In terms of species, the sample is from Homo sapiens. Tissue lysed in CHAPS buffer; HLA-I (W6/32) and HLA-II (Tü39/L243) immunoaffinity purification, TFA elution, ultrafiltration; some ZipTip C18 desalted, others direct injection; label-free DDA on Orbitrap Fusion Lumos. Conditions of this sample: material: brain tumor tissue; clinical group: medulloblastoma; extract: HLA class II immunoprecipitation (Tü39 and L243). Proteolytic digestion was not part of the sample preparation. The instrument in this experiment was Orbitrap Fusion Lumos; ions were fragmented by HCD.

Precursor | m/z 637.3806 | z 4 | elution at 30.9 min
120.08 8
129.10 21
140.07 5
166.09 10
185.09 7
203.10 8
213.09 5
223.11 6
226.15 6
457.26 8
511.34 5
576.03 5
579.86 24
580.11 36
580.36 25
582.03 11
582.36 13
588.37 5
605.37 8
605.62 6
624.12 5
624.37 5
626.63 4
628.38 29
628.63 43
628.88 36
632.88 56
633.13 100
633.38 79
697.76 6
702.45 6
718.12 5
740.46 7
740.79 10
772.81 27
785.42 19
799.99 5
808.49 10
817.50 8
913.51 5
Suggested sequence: ETPKKKKKRFSFKKSFKLSGF
Estimated confidence: 90%
Mods: none | Molecular formula: C121H196N32O28 | Monoisotopic mass: 2545.4897 Da | Precursor mass error: +1.4 ppm | Backbone bonds with an ion: 7 of 20 | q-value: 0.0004 | Protein match: Myristoylated alanine-rich C-kinase substrate (MARCKS, P29966) | Location: 149-169 | Protein's organism: Homo sapiens | Order not shown by the fragments: E1-T2, K5-K13, S15-S19
Assignments:
- 120.08: immonium F
- 166.09: y1
- 203.10: a2
- 213.09: b2-H2O
- 223.11: y2
- 226.15: int PK
- 457.26: y8²⁺
- 579.86: y19⁴⁺
- 580.11: y19⁴⁺ iso1
- 580.36: y19⁴⁺ iso2
- 632.88: precursor-H2O⁴⁺
- 633.13: precursor-NH3⁴⁺
- 633.38: precursor-NH3⁴⁺ iso1
- 697.76: y17³⁺
- 740.46: y18³⁺
- 740.79: y18³⁺ iso1
- 772.81: y19³⁺
- 785.42: y7
- 808.49: b13-H2O²⁺
- 817.50: b13²⁺
- 913.51: y8